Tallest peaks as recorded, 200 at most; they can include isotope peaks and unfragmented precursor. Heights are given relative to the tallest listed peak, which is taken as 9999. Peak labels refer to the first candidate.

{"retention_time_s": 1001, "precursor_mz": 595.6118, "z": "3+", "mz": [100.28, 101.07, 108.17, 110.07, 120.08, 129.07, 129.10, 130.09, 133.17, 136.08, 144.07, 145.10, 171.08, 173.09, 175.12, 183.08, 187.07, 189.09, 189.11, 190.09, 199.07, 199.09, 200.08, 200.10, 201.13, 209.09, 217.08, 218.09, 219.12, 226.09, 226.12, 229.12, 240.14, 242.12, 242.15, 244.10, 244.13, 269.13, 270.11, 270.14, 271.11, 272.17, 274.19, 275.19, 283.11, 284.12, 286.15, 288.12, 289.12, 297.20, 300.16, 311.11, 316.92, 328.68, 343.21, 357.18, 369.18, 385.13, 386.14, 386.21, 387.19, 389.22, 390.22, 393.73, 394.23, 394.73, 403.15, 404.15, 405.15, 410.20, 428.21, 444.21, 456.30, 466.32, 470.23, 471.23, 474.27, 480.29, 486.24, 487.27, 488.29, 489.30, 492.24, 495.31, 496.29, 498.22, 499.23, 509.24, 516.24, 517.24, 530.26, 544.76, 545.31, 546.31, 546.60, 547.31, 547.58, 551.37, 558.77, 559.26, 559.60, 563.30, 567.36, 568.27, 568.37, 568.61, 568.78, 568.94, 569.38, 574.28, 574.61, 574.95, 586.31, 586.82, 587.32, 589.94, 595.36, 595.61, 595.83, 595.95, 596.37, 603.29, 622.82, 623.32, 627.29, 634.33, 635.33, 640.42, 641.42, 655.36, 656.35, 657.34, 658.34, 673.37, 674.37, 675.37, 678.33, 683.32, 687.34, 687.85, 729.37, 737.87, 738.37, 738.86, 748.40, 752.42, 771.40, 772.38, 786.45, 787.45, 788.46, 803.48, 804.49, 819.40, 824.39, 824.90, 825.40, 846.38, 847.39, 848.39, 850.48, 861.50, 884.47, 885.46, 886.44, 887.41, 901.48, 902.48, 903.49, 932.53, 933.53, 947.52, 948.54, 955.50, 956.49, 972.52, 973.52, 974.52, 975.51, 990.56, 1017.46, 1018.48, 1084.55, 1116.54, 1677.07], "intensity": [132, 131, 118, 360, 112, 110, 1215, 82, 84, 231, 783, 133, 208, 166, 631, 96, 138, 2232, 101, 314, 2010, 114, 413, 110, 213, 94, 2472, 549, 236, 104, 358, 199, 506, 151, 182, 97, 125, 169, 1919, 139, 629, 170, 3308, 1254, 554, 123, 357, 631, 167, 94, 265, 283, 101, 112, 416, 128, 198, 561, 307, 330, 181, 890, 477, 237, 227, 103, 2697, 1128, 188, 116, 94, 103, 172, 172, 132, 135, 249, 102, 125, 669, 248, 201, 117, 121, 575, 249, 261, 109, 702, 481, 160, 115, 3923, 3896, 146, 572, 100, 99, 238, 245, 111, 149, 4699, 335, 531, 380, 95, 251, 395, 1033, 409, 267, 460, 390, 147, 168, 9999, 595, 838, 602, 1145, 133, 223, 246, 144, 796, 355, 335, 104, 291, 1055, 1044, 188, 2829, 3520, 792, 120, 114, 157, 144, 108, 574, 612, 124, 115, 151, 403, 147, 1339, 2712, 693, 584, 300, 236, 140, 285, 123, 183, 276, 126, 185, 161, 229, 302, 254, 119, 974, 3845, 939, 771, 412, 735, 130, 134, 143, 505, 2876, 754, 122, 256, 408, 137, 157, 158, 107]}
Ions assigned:
ion	m/z
y1	175.12
y2	272.17
y4	487.27
y5	634.33
y6	771.40
y6²⁺	386.21
y8	1017.46
y8²⁺	509.24
y9	1116.54
y9²⁺	558.77
y10²⁺	622.82
y11²⁺	687.34
y12²⁺	737.87
y12³⁺	492.24
y13²⁺	819.40
y13³⁺	546.60
b2	311.11
y11-H2O²⁺	678.33
a2	283.11
p-CH4SO³⁺	574.28
p-NH3³⁺	589.94
p³⁺	595.61
H immonium	110.07
F immonium	120.08
Y immonium	136.08
p-CH4SO³⁺ 13C	574.61
p-CH4SO³⁺ 13C2	574.95
y10²⁺ 13C	623.32
y12²⁺ 13C	738.37
Rank 1: M(ox)YTEKVMDHFTNPR [high]
Mods: oxidation on M1
Theoretical neutral mass: 1783.8022 Da
Precursor mass error: +6.4 ppm
Backbone bonds with an ion: 11 of 13
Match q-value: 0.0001
Residues whose order the peaks leave open: M7-D8, T11-N12
Likely interfering peptide: EKEYALLPAR, 2+, precursor 595.34. Ions: y3 343.21, b3 387.19, y4 456.30, y5 569.38, y6 640.42, y7 803.48, y8 932.53

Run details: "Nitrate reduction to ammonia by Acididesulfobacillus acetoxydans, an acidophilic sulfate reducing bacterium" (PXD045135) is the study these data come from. The sample material stems from Acididesulfobacillus acetoxydans. Sample details: strain: DSM 29876; material: cells; medium: anoxic basal medium with glycerol and yeast extract; time: mid-exponential phase; treatment: nitrate as electron acceptor (20 mM nitrate). Digest: trypsin. Instrument used: Orbitrap Exploris 480. Fragmentation used: HCD.